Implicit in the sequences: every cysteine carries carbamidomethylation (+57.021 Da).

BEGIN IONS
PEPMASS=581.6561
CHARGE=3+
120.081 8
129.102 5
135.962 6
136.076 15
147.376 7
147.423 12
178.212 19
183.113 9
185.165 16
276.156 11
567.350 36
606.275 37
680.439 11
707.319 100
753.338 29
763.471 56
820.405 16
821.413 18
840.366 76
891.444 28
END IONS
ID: KIDPILTAAISNTEEK
Chance of being right: 90%
Runners-up: none found
Molecular formula: C76H131N19O27
Monoisotopic mass: 1741.9462 Da
Mass error: +0.2 ppm
Bond coverage: 6 of 15
Protein match: RNA polymerase II subunit B1 CTD phosphatase RPAP2 homolog (LOC113494622, A0A7E5VKQ3)
Protein positions: 293-308
Species: Trichoplusia ni
Neutral mass: 1741.946 Da
Fragment ions: 276.156 -> y2 | 707.319 -> y6 | 820.405 -> y7 | 891.444 -> y8 | 567.350 -> b5 | 680.439 -> b6 | 129.102 -> y1-H2O | 763.471 -> b7-H2O

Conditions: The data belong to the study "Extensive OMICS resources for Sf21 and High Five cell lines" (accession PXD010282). Species in the dataset: Spodoptera frugiperda and Trichoplusia ni. The sample: strain: High Five; material: cells; extract: tryptic peptides, high pH reversed-phase prefractionated; method: MaxQuant Andromeda peak list, HCD FTMS. The proteins were cleaved with trypsin. Where isotope peaks gave a fragment's charge, it was converted to its singly charged m/z.